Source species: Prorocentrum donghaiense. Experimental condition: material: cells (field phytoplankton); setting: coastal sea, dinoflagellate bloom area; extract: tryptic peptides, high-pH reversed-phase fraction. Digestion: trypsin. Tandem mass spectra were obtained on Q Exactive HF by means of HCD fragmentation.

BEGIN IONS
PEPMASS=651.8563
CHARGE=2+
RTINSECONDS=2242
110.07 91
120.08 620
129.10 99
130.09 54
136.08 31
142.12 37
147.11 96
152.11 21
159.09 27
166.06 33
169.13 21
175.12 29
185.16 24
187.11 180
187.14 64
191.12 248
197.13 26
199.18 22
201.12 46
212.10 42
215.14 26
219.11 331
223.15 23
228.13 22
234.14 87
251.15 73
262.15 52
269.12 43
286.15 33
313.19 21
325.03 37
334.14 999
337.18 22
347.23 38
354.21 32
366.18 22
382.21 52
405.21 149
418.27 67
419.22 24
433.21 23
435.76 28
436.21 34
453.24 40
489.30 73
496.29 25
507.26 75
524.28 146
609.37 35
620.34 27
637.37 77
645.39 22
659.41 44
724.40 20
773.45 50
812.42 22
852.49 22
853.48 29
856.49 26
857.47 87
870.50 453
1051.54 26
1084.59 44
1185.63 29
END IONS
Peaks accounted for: 147.11 [y1]; 234.14 [y2]; 347.23 [y3]; 418.27 [y4]; 489.30 [y5]; 659.41 [y7]; 773.45 [y8]; 870.50 [y9]; 435.76 [y9++]; 1084.59 [y11]; 219.11 [b2]; 334.14 [b3]; 433.21 [b4]; 129.10 [y1-H2O]; 130.09 [y1-NH3]; 852.49 [y9-H2O]; 853.48 [y9-NH3]; 191.12 [a2]; 405.21 [a4]; 169.13 [VP-CO internal]; 197.13 [VP internal]; 201.12 [LS internal]; 212.10 [PN internal]; 269.12 [PNG internal]; 313.19 [GLAA internal]; 382.21 [PNGL internal]; 453.24 [PNGLA internal]; 524.28 [PNGLAA internal]; 120.08 [F immonium]
Peptide candidates:
1. FADVPNGLAALSK (50%)
2. FADVPNGLAAISK (50%)
Precursor neutral mass: 1301.698 Da